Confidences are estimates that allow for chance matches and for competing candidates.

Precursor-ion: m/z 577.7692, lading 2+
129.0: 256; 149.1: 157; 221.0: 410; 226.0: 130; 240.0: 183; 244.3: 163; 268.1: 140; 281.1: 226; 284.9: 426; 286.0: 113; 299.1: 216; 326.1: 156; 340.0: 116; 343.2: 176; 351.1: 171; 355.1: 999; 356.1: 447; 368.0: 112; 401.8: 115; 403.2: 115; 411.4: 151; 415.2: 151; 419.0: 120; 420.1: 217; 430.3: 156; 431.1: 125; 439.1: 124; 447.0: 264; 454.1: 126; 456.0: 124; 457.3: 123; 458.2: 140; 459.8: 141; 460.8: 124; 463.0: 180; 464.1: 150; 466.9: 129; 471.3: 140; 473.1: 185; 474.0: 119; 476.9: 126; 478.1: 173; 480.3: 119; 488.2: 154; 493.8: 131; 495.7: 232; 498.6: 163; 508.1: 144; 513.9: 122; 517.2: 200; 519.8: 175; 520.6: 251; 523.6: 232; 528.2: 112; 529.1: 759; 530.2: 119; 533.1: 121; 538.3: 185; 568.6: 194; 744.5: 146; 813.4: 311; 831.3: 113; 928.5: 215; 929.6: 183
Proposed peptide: KDS[Phospho]NLSSPAR
ID confidence: 0.95
Calculated monoisotopic mass: 1153.5129 Da; Intensity explained: 22%; Backbone bonds with an ion: 6 of 9; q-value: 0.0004; Source protein: SAGA complex/transcription factor TFIID complex subunit TAF5 (TAF5, P38129); Position in protein: 409-418; Residues the ladder does not order: N4-L5, P8-R10
Peak identities: 343.2 y3, 430.3 y4, 517.2 y5, 744.5 y7, 513.9 y9²⁺, 244.3 b2, 813.4 y8-H3PO4, 928.5 y9-H3PO4, 226.0 b2-H2O, 508.1 b4-NH3, 529.1 prec-H3PO4²⁺, 568.6 prec-H2O²⁺

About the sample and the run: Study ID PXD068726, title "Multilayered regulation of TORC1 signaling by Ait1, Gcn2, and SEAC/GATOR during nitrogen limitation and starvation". Biological source: Saccharomyces cerevisiae. Proteins reduced/alkylated (TCEP, iodoacetamide), digested with LysC then trypsin, C18 desalted, phosphopeptides enriched with Ti(IV)-IMAC (flow-through kept for total protein); label-free LC-MS/MS on Orbitrap Fusion Lumos. The digest was prepared with trypsin. These spectra were measured on Orbitrap Fusion Lumos. MS2 resolution: low (0.5 m/z tolerance).